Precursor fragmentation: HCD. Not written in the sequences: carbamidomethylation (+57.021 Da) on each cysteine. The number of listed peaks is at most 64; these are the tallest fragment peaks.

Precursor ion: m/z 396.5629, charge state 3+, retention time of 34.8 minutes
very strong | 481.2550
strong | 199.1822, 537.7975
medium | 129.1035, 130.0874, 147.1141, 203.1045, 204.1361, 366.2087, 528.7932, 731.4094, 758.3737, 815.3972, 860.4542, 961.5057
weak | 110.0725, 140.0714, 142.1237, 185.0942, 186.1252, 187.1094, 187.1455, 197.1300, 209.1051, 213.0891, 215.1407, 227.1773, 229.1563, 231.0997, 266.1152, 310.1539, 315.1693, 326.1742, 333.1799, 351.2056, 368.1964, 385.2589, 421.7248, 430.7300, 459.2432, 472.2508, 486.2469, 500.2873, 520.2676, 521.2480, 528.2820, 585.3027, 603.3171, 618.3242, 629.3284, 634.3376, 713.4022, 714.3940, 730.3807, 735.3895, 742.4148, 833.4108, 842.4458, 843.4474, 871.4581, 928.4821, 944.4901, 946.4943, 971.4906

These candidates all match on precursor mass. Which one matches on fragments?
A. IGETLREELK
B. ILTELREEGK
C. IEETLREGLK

B
Per candidate, the matched b and y ions number 3 for A, 12 for B and 5 for C.

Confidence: confident
Explained peaks: 147.1141 -> y1 | 204.1361 -> y2 | 333.1799 -> y3 | 618.3242 -> y5 | 731.4094 -> y6 | 366.2087 -> y6 2+ | 860.4542 -> y7 | 430.7300 -> y7 2+ | 961.5057 -> y8 | 481.2550 -> y8 2+ | 537.7975 -> y9 2+ | 227.1773 -> b2 | 129.1035 -> y1-H2O | 130.0874 -> y1-NH3 | 186.1252 -> y2-H2O | 187.1094 -> y2-NH3 | 315.1693 -> y3-H2O | 713.4022 -> y6-H2O | 842.4458 -> y7-H2O | 421.7248 -> y7-H2O 2+ | 472.2508 -> y8-H2O 2+ | 528.7932 -> y9-H2O 2+ | 199.1822 -> a2 | 187.1455 -> internal-LT-CO | 197.1300 -> internal-LT-H2O | 203.1045 -> internal-TE-CO | 213.0891 -> internal-TE-H2O | 215.1407 -> internal-LT | 231.0997 -> internal-TE | 500.2873 -> internal-TELR | 528.2820 -> internal-ELRE